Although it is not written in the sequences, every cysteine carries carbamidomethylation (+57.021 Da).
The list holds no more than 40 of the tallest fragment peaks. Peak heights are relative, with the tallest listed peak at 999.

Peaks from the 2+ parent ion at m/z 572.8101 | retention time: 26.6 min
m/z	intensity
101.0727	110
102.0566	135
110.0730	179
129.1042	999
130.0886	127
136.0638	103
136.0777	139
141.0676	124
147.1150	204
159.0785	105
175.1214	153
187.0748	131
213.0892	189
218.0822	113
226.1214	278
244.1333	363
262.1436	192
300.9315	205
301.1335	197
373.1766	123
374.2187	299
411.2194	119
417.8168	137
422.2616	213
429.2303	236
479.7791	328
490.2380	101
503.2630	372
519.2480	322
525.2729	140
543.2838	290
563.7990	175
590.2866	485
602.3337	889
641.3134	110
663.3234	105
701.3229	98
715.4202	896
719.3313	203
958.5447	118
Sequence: GEDKLVEAQR
Confidence: 0.99
Not ruled out: none
Modified residues: none; Formula: C47H81N15O18; Bonds covered: 7 of 9; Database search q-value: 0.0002; From protein: UvrABC system protein B (uvrB, A0AAW9JXL0); Location: 277-286; Precursor neutral mass: 1143.606 Da; Order not fixed by the main ion series: G1-E2, A8-Q9
Peak annotations:
101.0727	110	Imm-Q
102.0566	135	Imm-E
110.0730	179	unassigned
129.1042	999	unassigned
130.0886	127	unassigned
136.0638	103	unassigned
136.0777	139	unassigned
141.0676	124	unassigned
147.1150	204	unassigned
159.0785	105	a2
175.1214	153	y1
187.0748	131	b2
213.0892	189	unassigned
218.0822	113	unassigned
226.1214	278	unassigned
244.1333	363	unassigned
262.1436	192	unassigned
300.9315	205	unassigned
301.1335	197	unassigned
373.1766	123	int EDK
374.2187	299	y3
411.2194	119	unassigned
417.8168	137	unassigned
422.2616	213	y7++
429.2303	236	unassigned
479.7791	328	y8++
490.2380	101	unassigned
503.2630	372	y4
519.2480	322	unassigned
525.2729	140	b5-H2O
543.2838	290	b5
563.7990	175	p-H2O++
590.2866	485	unassigned
602.3337	889	y5
641.3134	110	unassigned
663.3234	105	unassigned
701.3229	98	unassigned
715.4202	896	y6
719.3313	203	unassigned
958.5447	118	y8

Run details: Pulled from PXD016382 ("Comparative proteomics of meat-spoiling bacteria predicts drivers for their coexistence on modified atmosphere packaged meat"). The sample: material: bacterial cells; medium: meat simulation medium; time: exponential growth phase. The proteins underwent trypsin digestion. How were the spectra acquired? On Q Exactive HF-X, using HCD.